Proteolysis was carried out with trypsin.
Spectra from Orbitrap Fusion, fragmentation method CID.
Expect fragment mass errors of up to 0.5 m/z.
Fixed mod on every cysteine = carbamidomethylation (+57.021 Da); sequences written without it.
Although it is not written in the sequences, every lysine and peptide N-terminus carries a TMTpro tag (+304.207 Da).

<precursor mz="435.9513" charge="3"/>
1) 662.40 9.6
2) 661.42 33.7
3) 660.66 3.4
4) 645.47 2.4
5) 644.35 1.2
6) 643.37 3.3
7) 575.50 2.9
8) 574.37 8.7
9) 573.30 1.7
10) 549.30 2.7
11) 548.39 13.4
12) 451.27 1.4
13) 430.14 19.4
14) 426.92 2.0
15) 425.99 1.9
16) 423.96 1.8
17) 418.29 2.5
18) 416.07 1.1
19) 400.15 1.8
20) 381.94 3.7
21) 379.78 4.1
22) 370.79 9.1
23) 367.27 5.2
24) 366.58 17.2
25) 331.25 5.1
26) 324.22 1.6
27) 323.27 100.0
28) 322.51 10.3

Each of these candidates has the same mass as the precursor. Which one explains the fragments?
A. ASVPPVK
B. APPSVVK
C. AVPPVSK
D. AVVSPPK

D; AVVSPPK. Matched fragment ions of the b and y series: 2 for A, 1 for B, 3 for C and 8 for D.

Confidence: 0.99
Peak labels: 323.27 (y3^2), 661.42 (b4), 430.14 (prec-18^3), 366.58 (y4^2), 548.39 (y2), 322.51 (b4-18^2), 662.40 (b4 13C), 370.79 (b5-18^2), 574.37 (b3), 331.25 (b4^2), 379.78 (b5^2), 643.37 (b4-18), 575.50 (b3 13C), 549.30 (y2 13C), 645.47 (y3), 644.35 (b4-18 13C)